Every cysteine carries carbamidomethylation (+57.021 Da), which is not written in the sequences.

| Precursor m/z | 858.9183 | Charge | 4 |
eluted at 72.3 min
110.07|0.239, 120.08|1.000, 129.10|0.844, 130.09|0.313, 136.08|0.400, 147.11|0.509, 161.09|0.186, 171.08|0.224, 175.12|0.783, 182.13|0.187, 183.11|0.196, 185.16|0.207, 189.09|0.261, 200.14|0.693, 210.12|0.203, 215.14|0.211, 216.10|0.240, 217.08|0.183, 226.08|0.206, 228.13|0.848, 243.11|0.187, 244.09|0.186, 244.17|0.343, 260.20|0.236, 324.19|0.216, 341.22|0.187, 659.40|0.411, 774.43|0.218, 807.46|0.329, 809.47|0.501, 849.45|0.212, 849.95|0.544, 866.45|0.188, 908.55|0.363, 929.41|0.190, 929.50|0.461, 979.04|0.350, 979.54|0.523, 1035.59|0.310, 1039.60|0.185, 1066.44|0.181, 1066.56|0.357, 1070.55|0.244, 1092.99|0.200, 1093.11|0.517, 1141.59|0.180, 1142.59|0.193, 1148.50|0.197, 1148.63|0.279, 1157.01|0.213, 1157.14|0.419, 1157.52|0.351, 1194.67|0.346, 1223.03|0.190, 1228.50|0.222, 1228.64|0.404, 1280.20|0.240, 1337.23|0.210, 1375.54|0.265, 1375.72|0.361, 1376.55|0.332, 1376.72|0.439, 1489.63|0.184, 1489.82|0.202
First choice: TSQNSELNNMQDLVEDYKKKYEDEINKR with an M+1 precursor
Match probability: 55%
Also possible: none found
Neutral mass: 3431.644 Da (M+1 peak)
Matched peaks:
y1	175.12
b2	189.09
b2-H2O	171.08
a2	161.09
immonium Y	136.08

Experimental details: organism=Homo sapiens. Recorded for this sample: clinical group: histologically normal; time: adult; material: lung; extract: SDS-PAGE gel protein fractionation; method: gel fractionation, LTQ Orbitrap Elite; fraction: 11. Proteins were digested with trypsin. Tandem mass spectra were obtained by HCD.